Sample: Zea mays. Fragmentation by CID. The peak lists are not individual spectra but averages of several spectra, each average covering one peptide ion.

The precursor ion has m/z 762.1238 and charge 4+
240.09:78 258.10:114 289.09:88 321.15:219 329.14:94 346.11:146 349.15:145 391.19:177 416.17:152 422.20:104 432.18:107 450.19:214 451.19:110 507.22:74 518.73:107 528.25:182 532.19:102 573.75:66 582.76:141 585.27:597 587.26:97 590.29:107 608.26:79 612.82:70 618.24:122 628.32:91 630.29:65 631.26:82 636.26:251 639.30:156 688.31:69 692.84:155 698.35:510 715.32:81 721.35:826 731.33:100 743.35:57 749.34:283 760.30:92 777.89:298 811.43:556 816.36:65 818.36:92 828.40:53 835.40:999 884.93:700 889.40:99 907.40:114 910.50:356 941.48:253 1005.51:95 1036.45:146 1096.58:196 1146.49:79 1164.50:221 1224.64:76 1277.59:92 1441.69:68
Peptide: GGAYTGEISAEQLVDIGC(+57.02)QWVILGHSER, almost certain
Mods: carbamidomethylation on C18
Monoisotopic mass: 3044.4662 Da
Backbone bonds with an ion: 21 of 27
Explained peaks: 240.09 [internal EQ-H2O] | 258.10 [internal EQ] | 289.09 [internal C(+57.02)Q] | 321.15 [a4] | 329.14 [internal AEQ] | 346.11 [internal GC(+57.02)Q] | 349.15 [b4] | 391.19 [y3] | 416.17 [internal SAEQ] | 422.20 [a5] | 432.18 [b5-H2O] | 450.19 [b5] | 507.22 [b6] | 528.25 [y4] | 532.19 [internal GC(+57.02)QW] | 585.27 [y5] | 590.29 [y15+++] | 608.26 [a7] | 612.82 [y10++] | 618.24 [b7-H2O] | 636.26 [b7] | 692.84 [y11++] | 698.35 [y6] | 721.35 [y12++] | 731.33 [b8-H2O] | 749.34 [b8] | 777.89 [y13++] | 811.43 [y7] | 818.36 [b9-H2O] | 835.40 [y14++] | 884.93 [y15++] | 889.40 [b10-H2O] | 907.40 [b10] | 910.50 [y8] | 941.48 [y16++] | 1005.51 [y17++] | 1036.45 [b11] | 1096.58 [y9] | 1146.49 [b12-H2O] | 1164.50 [b12] | 1224.64 [y10] | 1277.59 [b13] | 1441.69 [y12]